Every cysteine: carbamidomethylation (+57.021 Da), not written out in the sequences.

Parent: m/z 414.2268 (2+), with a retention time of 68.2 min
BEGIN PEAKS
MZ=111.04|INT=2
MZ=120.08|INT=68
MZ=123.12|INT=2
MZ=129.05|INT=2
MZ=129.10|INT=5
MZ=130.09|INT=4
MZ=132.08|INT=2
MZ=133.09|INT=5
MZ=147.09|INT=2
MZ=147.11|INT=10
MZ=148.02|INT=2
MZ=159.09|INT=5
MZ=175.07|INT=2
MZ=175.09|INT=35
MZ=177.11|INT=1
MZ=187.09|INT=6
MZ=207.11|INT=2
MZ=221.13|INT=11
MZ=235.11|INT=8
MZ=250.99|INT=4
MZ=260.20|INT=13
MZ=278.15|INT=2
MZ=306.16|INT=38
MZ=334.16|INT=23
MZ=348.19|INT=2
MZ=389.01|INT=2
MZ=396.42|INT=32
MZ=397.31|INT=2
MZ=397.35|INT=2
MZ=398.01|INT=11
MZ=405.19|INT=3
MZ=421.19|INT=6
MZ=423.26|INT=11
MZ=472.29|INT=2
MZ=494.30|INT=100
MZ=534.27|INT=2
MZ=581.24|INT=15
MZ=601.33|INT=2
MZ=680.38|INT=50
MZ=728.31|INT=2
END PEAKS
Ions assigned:
147.11,y1 +K
260.20,y2 +L
423.26,y3 +Y
494.30,y4 +A
680.38,y5 +W
334.16,b2 +FW
405.19,b3 +A
129.10,y1-H2O
130.09,y1-NH3
306.16,a2
207.11,AY-CO internal
235.11,AY internal
348.19,AYL internal
421.19,WAY internal
534.27,WAYL internal
120.08,F immonium
159.09,W immonium
Ranked matches: {"FWAYLK": "98%"}
PTMs: none | Formula: C44H58N8O8 | Monoisotopic mass: 826.4378 Da | Matched intensity: 70% | Bond coverage: 5 of 5 | Order not fixed by the main ion series: none

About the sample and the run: Sample organism: Homo sapiens. The sample was digested using trypsin. Spectra were acquired by HCD fragmentation.